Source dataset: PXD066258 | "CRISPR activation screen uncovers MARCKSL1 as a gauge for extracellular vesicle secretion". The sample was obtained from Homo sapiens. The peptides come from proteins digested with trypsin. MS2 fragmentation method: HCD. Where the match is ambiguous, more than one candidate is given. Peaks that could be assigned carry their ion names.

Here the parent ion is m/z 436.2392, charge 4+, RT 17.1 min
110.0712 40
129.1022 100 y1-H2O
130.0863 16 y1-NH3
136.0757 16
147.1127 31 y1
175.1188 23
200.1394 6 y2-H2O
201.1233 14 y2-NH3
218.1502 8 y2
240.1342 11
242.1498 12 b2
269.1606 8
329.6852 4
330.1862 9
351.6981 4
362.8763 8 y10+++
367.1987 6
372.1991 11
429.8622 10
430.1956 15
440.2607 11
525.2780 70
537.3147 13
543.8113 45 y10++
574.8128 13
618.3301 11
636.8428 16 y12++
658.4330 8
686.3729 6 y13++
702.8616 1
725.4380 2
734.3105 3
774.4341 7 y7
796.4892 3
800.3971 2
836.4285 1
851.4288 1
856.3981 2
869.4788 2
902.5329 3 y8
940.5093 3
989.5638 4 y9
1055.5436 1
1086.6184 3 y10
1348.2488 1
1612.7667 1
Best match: IQEVGEPSKEEKAVAK
ID confidence: secure, 99%
PTMs: none
Calculated monoisotopic mass: 1740.9258 Da
Mass error: +1.1 ppm
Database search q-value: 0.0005
Organism: Homo sapiens
Measured neutral mass: 1740.928 Da